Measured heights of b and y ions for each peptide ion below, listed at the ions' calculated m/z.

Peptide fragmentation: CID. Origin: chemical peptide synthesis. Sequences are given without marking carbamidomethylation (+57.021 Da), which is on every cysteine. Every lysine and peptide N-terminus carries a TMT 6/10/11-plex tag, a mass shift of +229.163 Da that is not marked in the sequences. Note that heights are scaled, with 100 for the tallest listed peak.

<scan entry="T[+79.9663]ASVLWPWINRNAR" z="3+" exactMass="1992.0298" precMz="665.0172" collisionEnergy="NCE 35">
<masses>1026.56 967.49 929.51 909.97 874.45 817.43 791.93 781.41 756.42 743.43 712.90 668.32 630.34 606.82 569.25 516.30 513.78 482.22 465.26 411.18 372.22 360.20 315.68 258.65 246.16</masses>
<heights>8.0 12.0 2.0 19.0 7.0 4.0 100.0 23.0 31.0 4.0 20.0 2.0 12.0 24.0 7.0 2.0 35.0 3.0 2.0 10.0 2.0 4.0 1.0 1.0 2.0</heights>
<annotation>"y8" "b6" "y7" "b13^2+" "b12^2+" "b11^2+" "y13^2+" "b5" "y12^2+" "y6" "y11^2+" "b4" "y5" "y9^2+" "b3" "y4" "y8^2+" "b2" "y7^2+" "b1" "y6^2+" "y3" "y5^2+" "y4^2+" "y2"</annotation>
</scan>

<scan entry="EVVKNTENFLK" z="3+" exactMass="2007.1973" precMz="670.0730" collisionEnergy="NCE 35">
<masses>1372.78 1258.74 1094.60 1028.65 980.56 914.61 879.51 825.50 816.97 775.97 760.43 750.47 726.43 686.90 636.43 629.87 565.35 557.35 514.83 490.78 489.36 458.28 457.81 376.28 359.21</masses>
<heights>2.3 4.7 16.3 4.7 16.3 2.3 30.2 93.0 69.8 48.8 97.7 76.8 48.8 100.0 39.5 97.7 37.2 23.3 41.9 9.3 48.8 37.2 25.6 51.2 32.6</heights>
<annotation>"b8" "b7" "y7" "b5" "y6" "b4" "y5" "y10^2+" "b10^2+" "y9^2+" "b9^2+" "y4" "y8^2+" "b8^2+" "y3" "b7^2+" "b6^2+" "b3" "b5^2+" "y6^2+" "y2" "b2" "b4^2+" "y1" "b1"</annotation>
</scan>

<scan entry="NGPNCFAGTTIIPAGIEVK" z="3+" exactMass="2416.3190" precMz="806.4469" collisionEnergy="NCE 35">
<masses>1475.75 1362.67 1269.80 1249.58 1168.75 1148.54 1055.67 990.47 942.58 919.43 845.53 774.49 772.36 717.47 635.40 604.39 528.34 475.34 471.79 376.28</masses>
<heights>15.1 8.2 1.4 1.4 5.5 2.7 28.8 6.8 100.0 1.4 2.7 11.0 1.4 5.5 1.4 15.1 16.4 9.6 28.8 12.3</heights>
<annotation>"b12" "b11" "y10" "b10" "y9" "b9" "y8" "b7" "y7" "b6" "y6" "y5" "b5" "y4" "y10^2+" "y3" "y8^2+" "y2" "y7^2+" "y1"</annotation>
</scan>